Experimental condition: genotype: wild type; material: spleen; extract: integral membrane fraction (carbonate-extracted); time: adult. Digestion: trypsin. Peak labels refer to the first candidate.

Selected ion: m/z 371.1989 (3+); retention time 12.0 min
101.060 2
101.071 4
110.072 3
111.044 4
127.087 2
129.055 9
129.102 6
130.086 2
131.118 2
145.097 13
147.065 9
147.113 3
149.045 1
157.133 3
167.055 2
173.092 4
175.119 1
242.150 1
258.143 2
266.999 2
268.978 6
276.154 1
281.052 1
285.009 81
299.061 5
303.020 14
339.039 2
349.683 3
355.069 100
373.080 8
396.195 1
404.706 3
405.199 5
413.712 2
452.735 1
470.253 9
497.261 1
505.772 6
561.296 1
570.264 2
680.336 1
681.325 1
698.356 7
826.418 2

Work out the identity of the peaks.
147.11  y1 +K
276.15  y2 +E
405.20  y3 +E
561.30  y4 +R
698.36  y5 +H
349.68  y5++
826.42  y6 +Q
413.71  y6++
470.25  y7++ +L
505.77  y8++ +A
173.09  b2 +TA
129.10  y1-H2O
130.09  y1-NH3
258.14  y2-H2O
681.33  y5-NH3
404.71  y6-H2O++
497.26  y8-NH3++
145.10  a2
101.07  imm(Q)
110.07  imm(H)

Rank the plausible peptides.
1) TALQHREEK: 99%